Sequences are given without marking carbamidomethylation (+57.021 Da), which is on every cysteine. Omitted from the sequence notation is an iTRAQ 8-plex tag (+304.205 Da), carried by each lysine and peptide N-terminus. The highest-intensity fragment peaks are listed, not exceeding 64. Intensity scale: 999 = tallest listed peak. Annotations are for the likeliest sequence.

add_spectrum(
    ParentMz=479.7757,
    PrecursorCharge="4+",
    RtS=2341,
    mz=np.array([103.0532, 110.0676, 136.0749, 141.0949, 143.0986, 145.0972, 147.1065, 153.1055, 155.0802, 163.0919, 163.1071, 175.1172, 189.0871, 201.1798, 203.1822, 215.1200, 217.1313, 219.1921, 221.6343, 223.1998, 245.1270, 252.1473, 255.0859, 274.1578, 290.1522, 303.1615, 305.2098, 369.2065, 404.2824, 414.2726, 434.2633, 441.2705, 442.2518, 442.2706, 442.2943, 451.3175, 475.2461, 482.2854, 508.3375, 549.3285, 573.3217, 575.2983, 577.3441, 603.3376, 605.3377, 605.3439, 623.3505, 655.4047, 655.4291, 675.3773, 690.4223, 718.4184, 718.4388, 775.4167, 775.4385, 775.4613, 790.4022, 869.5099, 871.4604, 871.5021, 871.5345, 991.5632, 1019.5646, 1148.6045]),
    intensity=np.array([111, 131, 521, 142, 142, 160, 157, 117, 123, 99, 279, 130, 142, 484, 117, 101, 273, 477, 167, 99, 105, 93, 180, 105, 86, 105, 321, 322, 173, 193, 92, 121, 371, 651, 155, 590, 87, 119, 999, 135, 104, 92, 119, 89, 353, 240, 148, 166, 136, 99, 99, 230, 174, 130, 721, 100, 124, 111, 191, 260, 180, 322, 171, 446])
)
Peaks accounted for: 451.32: y1 +K, 508.34: y2 +G, 655.40: y3 +F, 442.27: b1 +H, 605.34: b2 +Y, 718.42: b3 +L, 775.44: b4 +G, 1019.56: b6 +PF, 1148.60: b7 +E, 414.27: a1, 577.34: a2, 690.42: a3, 991.56: a6, 136.07: imm(Y), 305.21: whole tag
Best hit: HYLGPFELFGK [near certain]
Modifications: only the fixed ones; Precursor mass error: -4.2 ppm; Explained intensity: 43%; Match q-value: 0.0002; Measured neutral mass: 1915.074 Da

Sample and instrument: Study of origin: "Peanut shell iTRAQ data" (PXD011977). The specimen is from Arachis hypogaea. Conditions of this sample: run type: fraction series; material: shell; extract: high-pH reversed-phase peptide fraction; itraq channels: mixed treatment conditions. The enzyme used for digestion was trypsin. Spectra were acquired on TripleTOF 5600.